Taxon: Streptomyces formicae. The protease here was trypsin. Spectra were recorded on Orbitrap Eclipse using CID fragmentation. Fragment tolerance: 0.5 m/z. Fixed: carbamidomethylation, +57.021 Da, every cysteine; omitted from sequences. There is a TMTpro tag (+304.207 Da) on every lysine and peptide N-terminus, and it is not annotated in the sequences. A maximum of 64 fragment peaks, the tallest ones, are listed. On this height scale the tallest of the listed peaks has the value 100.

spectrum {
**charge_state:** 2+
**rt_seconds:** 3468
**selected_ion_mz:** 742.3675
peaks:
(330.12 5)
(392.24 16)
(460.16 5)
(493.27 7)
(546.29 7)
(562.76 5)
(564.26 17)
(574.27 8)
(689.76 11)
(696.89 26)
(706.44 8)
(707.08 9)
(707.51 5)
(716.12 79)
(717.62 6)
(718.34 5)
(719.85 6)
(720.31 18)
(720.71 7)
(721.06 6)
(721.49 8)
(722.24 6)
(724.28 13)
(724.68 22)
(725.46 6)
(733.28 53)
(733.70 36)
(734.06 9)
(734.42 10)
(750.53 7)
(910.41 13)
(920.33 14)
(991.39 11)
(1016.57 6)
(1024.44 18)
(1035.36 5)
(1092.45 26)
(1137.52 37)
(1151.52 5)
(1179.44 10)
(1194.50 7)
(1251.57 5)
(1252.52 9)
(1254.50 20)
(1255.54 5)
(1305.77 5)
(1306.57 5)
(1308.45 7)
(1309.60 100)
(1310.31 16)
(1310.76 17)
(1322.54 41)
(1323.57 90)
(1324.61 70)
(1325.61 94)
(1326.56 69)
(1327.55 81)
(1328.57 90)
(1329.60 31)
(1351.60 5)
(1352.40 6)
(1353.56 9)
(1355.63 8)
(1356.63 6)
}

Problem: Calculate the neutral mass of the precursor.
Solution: 1482.720 Da, found by subtracting 1.00728 from the m/z and multiplying the difference by 2.

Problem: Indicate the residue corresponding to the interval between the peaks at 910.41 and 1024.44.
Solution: The gap amounts to 114.03; the matching residue is asparagine (N) at residue mass 114.04.

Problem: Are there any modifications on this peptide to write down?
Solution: None to report.

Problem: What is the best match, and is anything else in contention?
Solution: STAWCNIGDR - 0.99

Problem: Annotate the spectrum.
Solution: y3-NH3 (330.12) | b1 (392.24) | y4 (460.16) | b2 (493.27) | b3-H2O (546.29) | b3 (564.26) | y5 (574.27) | parent-H2O++ (733.28) | b5 (910.41) | y7 (920.33) | y8 (991.39) | b6 (1024.44) | y9 (1092.45) | b7 (1137.52) | b8 (1194.50) | b9 (1309.60)

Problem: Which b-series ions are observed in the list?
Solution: b1, b2, b3, b5, b6, b7, b8 and b9.

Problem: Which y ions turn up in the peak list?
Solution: y4, y5, y7, y8 and y9.